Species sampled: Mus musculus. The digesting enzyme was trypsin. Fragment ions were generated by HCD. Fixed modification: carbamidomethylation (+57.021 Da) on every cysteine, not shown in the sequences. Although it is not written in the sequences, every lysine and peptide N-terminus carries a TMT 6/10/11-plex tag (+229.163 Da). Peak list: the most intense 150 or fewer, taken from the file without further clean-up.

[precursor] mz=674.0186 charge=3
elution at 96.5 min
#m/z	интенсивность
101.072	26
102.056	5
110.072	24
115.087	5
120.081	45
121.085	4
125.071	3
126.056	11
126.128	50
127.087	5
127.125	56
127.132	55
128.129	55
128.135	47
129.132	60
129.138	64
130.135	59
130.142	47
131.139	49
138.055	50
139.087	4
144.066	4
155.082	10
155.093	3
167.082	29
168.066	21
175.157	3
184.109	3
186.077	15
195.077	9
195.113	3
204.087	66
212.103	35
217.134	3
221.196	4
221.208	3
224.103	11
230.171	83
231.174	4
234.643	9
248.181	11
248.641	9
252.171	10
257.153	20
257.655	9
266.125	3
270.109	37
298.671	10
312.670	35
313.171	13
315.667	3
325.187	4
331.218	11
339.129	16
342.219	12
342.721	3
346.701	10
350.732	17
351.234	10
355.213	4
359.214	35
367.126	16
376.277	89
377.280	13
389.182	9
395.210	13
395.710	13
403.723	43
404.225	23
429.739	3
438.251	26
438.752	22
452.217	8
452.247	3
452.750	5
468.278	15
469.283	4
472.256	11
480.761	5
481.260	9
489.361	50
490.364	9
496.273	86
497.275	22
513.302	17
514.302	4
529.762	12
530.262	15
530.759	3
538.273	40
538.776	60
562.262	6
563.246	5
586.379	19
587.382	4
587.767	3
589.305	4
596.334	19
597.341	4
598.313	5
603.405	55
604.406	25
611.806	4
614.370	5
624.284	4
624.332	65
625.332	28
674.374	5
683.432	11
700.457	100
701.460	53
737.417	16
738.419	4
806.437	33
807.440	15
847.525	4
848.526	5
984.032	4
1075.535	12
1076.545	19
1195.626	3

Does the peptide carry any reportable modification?
Yes, specifically phosphorylation on S5.

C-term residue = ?
K, lysine.

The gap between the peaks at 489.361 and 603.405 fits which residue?
The peaks are 114.044 apart, matching asparagine (N) with residue mass 114.043.

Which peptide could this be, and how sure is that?
EHQIS(ph)PGDFPNLK
Confidence: near certain

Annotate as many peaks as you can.
700.46 y4, 376.28 y1, 496.27 b2, 230.17 tag ion, 624.33 b3, 129.14 reporter ion, 129.13 reporter ion, 130.14 reporter ion, 127.13 reporter ion, 603.41 y3, 127.13 reporter ion, 128.13 reporter ion, 701.46 y4 13C, 489.36 y2, 126.13 reporter ion, 131.14 reporter ion, 128.14 reporter ion, 130.14 reporter ion, 120.08 imm. F, 403.72 b5-H3PO4++, 538.27 b8-H3PO4++, 270.11 internal PGD, 212.10 internal PN, 312.67 b3++, 359.21 b1, 806.44 b5-H3PO4, 625.33 b3 13C, 101.07 imm. Q, 604.41 y3 13C, 110.07 imm. H, 404.23 b5-H3PO4++ 13C, 497.28 b2 13C, 596.33 a3, 586.38 y3-NH3, 350.73 y4++, 737.42 b4, 468.28 a2, 807.44 b5-H3PO4 13C, 377.28 y1 13C, 313.17 b3++ 13C, 1075.54 b8-H3PO4, 342.22 y4-NH3++, 331.22 a1, 683.43 y4-NH3, 472.26 internal FPNL, 155.08 internal PG, 351.23 y4++ 13C, 490.36 y2 13C, 248.64 b2++, 480.76 b7-H3PO4++, 127.09 internal PG-CO, 102.06 imm. E, 848.53 y5 13C, 847.53 y5, 231.17 tag ion 13C, 738.42 b4 13C, 469.28 a2 13C, 587.38 y3-NH3 13C, 325.19 internal PNL, 597.34 a3 13C, 611.81 b9-H3PO4++, 121.09 imm. F 13C, 184.11 internal PN-CO, 342.72 y4-NH3++ 13C, 452.25 b6-H3PO4++, 266.13 internal HQ

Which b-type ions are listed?
b1, b2, b3 and b4.